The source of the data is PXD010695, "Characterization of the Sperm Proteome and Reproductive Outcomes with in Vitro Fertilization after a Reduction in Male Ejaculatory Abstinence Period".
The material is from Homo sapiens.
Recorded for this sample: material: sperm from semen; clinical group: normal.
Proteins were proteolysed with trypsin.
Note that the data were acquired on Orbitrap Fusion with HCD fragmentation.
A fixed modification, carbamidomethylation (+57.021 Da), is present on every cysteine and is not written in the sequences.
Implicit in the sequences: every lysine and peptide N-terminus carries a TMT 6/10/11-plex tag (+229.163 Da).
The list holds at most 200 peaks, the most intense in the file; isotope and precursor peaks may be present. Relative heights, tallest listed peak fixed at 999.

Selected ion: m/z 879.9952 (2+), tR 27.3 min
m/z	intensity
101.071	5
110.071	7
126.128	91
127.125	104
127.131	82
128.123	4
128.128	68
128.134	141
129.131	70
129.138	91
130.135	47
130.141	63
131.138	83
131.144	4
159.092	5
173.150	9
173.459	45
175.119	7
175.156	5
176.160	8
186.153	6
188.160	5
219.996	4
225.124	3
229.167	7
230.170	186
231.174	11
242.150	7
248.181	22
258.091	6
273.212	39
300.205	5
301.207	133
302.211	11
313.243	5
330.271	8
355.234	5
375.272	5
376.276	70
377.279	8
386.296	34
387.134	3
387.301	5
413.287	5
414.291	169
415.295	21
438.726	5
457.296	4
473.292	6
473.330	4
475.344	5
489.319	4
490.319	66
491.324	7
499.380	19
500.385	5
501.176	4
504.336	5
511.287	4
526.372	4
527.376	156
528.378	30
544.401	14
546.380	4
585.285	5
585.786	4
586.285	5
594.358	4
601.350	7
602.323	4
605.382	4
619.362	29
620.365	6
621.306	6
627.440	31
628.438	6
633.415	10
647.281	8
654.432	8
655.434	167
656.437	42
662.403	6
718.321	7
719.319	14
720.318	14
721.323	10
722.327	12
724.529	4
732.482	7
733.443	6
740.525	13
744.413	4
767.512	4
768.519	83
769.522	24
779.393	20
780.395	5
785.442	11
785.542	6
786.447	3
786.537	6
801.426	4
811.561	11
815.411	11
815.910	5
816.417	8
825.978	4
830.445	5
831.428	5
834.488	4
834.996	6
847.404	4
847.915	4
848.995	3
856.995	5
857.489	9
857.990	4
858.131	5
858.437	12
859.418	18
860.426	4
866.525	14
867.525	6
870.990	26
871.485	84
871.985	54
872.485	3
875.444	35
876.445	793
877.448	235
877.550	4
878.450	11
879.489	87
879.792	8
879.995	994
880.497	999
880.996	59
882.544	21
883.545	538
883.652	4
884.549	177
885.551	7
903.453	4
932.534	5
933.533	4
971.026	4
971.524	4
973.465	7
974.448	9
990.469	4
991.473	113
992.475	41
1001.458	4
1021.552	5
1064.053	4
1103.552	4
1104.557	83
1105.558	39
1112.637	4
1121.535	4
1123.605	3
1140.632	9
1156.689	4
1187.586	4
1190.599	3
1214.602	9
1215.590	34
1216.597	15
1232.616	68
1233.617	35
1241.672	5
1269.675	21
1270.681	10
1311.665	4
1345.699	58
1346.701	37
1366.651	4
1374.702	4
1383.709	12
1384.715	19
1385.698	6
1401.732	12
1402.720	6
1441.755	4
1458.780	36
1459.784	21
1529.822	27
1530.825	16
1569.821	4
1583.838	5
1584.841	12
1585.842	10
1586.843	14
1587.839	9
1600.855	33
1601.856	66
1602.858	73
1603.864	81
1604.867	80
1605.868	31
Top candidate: ALLQLDPCENK - 0.99
Mods: only the fixed ones
Monoisotopic mass: 1757.9752 Da
Mass error: +0.4 ppm
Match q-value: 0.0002
Measured neutral mass: 1757.976 Da
Peak assignments:
- y1, 376.276
- y2, 490.319
- y3, 619.362
- y4, 779.393
- y5, 876.445
- y5 2+, 438.726
- y6, 991.473
- y7, 1104.557
- y8, 1232.616
- y9, 1345.699
- y10, 1458.780
- b1, 301.207
- b2, 414.291
- b3, 527.376
- b4, 655.434
- b5, 768.519
- b6, 883.545
- b8, 1140.632
- b9, 1269.675
- b10, 1383.709
- y2-NH3, 473.292
- y3-H2O, 601.350
- y5-H2O, 858.437
- y5-NH3, 859.418
- y6-H2O, 973.465
- y6-NH3, 974.448
- y8-H2O, 1214.602
- y8-NH3, 1215.590
- y10-NH3, 1441.755
- b6-NH3, 866.525
- b8-NH3, 1123.605
- a1, 273.212
- a2, 386.296
- a3, 499.380
- a4, 627.440
- a5, 740.525
- a8, 1112.637
- a9, 1241.672
- parent-H2O 2+, 870.990
- parent-NH3 2+, 871.485
- parent 2+, 879.995
- internal-LQ, 242.150
- internal-PC, 258.091
- internal-LLQ, 355.234
- internal-PCE, 387.134
- internal-PCEN, 501.176
- imm. Q, 101.071
- whole tag, 230.170
- tag reporter, 126.128
- tag reporter, 127.125
- tag reporter, 127.131
- tag reporter, 128.123
- tag reporter, 128.128
- tag reporter, 128.134
- tag reporter, 129.131
- tag reporter, 129.138
- tag reporter, 130.135
- tag reporter, 130.141
- tag reporter, 131.138
- tag reporter, 131.144
- whole tag isotope, 231.174
- b1 isotope, 302.211
- y1 isotope, 377.279
- a2 isotope, 387.301
- b2 isotope, 415.295
- y2 isotope, 491.324
- a3 isotope, 500.385
- b3 isotope, 528.378
- y3 isotope, 620.365
- a4 isotope, 628.438
- b4 isotope, 656.437
- b5 isotope, 769.522
- y4 isotope, 780.395
- y5-NH3 isotope, 860.426
- b6-NH3 isotope, 867.525
- parent-NH3 2+ isotope, 871.985
- parent-NH3 2+ 2nd isotope, 872.485
- y5 isotope, 877.448
- y5 2nd isotope, 878.450
- parent 2+ isotope, 880.497
- parent 2+ 2nd isotope, 880.996
- b6 isotope, 884.549
- b6 2nd isotope, 885.551
- y6 isotope, 992.475
- y7 isotope, 1105.558
- y8-NH3 isotope, 1216.597
- y8 isotope, 1233.617
- b9 isotope, 1270.681
- y9 isotope, 1346.701
- b10 isotope, 1384.715
- y10 isotope, 1459.784